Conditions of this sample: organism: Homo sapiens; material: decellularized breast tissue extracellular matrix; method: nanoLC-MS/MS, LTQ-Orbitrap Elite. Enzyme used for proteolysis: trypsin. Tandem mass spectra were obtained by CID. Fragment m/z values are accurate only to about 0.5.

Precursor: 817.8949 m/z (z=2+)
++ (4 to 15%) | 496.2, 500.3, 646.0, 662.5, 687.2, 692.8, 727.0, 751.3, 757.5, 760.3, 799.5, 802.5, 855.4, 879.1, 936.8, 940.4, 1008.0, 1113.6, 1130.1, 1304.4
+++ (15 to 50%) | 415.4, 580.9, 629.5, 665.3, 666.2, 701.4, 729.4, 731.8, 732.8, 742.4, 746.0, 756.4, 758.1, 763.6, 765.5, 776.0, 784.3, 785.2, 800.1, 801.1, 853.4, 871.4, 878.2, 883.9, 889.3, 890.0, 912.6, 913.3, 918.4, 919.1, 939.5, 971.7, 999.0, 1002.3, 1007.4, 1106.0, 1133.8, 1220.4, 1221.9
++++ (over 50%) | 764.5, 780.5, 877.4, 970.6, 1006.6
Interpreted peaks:
  665.3 y7+
  764.5 y8+ +V
  877.4 y9+ +I
  1006.6 y10+ +E
  1106.0 y11+ +V
  1220.4 y12+ +D
  415.4 b4+
  629.5 b6+ +DV
  871.4 b8+ +EI
  970.6 b9+ +V
  853.4 b8-H2O+
  666.2 y7+ isotope
  765.5 y8+ isotope
  971.7 b9+ isotope
Likeliest peptide: DEGLDVEIVDFAGGAK
Estimated confidence: high, 90%
Other candidates: none found
PTMs: none | Monoisotopic mass: 1633.7835 Da | Explained intensity: 35% | Backbone bonds with an ion: 6 of 15 | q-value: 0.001 | Measured neutral mass: 1633.775 Da